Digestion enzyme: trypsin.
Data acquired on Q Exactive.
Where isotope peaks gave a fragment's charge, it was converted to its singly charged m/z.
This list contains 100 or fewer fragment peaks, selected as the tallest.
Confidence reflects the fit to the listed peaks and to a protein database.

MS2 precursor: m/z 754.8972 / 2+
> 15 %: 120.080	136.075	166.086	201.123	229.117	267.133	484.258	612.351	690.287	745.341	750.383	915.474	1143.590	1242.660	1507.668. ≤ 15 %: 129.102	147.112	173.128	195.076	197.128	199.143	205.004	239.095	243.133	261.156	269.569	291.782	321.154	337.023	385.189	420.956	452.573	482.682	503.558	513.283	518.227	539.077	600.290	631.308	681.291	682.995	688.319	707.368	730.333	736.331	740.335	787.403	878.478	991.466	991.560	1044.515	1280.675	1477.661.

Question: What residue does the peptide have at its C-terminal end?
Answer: Residue: phenylalanine (F).

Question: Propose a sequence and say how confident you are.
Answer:
1. VETGMIKPGMVVTF: 99%

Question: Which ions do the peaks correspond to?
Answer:
* 267.133 = y2
* 201.123 = a2
* 229.117 = b2
* 484.258 = int PGMVV
* 1242.660 = b12
* 750.383 = y7
* 1143.590 = b11
* 120.080 = Imm-F
* 166.086 = y1
* 385.189 = int PGMV
* 878.478 = y8
* 518.227 = b5
* 1280.675 = y12
* 1044.515 = b10
* 631.308 = b6
* 991.560 = y9
* 199.143 = int VV

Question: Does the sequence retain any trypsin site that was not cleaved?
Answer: Zero.

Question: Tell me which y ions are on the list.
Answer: y1, y2, y7, y8, y9 and y12.

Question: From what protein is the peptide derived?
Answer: Elongation factor 1-alpha 1 (A1, P0DH99), residues 255 to 268 (shared; other genes: 1).